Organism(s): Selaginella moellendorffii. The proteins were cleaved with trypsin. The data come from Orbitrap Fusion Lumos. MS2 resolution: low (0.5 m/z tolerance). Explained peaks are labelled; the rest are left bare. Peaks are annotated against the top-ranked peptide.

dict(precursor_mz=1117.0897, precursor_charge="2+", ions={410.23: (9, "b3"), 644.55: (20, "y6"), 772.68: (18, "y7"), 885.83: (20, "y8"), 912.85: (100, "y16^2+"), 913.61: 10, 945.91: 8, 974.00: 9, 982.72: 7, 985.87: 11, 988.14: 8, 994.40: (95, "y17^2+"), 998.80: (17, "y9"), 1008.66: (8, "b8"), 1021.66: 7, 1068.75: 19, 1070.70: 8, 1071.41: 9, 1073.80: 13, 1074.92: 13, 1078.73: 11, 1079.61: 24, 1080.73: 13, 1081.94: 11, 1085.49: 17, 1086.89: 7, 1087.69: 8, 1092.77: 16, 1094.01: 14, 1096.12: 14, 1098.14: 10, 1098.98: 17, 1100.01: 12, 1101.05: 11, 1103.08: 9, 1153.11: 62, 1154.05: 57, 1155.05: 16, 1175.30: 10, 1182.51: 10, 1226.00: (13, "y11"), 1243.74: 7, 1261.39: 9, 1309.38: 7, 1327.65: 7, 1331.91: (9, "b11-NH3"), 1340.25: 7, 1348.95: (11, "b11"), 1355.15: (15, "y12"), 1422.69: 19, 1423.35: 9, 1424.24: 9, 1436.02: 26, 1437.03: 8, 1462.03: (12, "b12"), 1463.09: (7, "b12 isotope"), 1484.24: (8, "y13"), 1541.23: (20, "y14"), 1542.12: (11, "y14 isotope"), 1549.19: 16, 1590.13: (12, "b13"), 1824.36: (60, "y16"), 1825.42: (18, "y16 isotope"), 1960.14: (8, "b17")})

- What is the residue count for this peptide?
  Peptide length = 19 residues.

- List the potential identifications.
    M[+15.9949]VYPWGEELNLLQSLAVVR, 0.99

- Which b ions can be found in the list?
  b3, b8, b11, b12, b13 and b17.